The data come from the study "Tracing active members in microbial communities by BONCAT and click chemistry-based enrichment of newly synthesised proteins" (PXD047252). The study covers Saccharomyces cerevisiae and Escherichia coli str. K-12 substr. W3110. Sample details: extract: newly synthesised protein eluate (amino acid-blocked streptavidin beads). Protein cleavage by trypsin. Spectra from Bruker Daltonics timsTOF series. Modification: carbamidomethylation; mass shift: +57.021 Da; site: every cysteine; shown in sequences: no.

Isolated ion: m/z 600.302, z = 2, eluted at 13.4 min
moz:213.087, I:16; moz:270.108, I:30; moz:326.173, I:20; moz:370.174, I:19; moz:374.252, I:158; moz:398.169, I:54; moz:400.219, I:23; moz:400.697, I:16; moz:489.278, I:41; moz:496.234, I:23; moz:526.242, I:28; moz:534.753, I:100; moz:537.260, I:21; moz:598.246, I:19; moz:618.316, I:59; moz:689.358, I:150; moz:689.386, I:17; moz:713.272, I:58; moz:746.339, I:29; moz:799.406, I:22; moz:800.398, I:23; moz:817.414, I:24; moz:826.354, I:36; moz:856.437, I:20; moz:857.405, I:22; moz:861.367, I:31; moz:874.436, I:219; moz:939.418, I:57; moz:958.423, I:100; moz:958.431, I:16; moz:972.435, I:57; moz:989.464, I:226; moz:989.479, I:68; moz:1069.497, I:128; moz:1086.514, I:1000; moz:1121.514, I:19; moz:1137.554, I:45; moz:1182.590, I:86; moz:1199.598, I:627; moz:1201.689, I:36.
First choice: IPDGQAEDARK, high, 99%
Elemental formula: C49H82N16O19
Calculated mass: 1198.5942 Da
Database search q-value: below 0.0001
Protein: Lactaldehyde dehydrogenase (aldA, P25553)
Precursor neutral mass: 1198.589 Da
Annotation:
internal-PD 213.087
internal-PDG 270.108
b3 326.173
y3 374.252
internal-PDGQ 398.169
y7-NH3(2+) 400.697
y4 489.278
y10-H2O(2+) 534.753
internal-PDGQAE 598.246
y5 618.316
y6 689.358
y7-H2O 799.406
y7 817.414
b8 826.354
y8-NH3 857.405
y8 874.436
y9-NH3 972.435
y9 989.464
y10-NH3 1069.497
y10 1086.514
precursor 1199.598